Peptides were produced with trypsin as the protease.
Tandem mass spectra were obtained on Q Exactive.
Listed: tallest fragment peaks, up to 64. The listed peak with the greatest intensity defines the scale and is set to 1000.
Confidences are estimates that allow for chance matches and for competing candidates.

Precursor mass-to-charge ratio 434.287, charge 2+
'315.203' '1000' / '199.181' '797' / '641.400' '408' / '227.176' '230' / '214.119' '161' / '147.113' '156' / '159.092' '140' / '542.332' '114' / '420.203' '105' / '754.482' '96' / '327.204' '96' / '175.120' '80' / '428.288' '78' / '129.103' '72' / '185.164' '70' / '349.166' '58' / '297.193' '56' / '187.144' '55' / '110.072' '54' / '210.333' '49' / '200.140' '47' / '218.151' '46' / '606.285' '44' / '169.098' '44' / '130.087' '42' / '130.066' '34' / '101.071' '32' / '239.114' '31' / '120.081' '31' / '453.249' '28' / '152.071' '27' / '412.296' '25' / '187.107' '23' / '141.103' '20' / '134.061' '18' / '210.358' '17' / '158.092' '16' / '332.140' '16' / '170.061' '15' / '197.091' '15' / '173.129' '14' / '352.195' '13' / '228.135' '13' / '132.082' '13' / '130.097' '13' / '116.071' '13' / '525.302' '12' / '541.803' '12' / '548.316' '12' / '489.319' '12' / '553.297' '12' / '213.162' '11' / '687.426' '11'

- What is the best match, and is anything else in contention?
  LLVNIPAK - firm

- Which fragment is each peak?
  315.20 y3; 199.18 a2; 641.40 y6; 227.18 b2; 214.12 int. VN; 147.11 y1; 542.33 y5; 754.48 y7; 327.20 int. LVN; 428.29 y4; 129.10 y1-H2O; 185.16 int. LV-CO; 297.19 y3-H2O; 200.14 y2-H2O; 218.15 y2; 169.10 int. PA; 130.09 y1-NH3; 141.10 int. PA-CO; 228.14 int. NI; 525.30 y5-NH3; 213.16 int. LV

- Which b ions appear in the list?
  b2.

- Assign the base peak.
  m/z 315.203: y3, the last 3 residues (PAK), charge 1+.

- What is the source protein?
  Putative sensory transducer protein YfmS (yfmS, O06477), residues 43 to 50.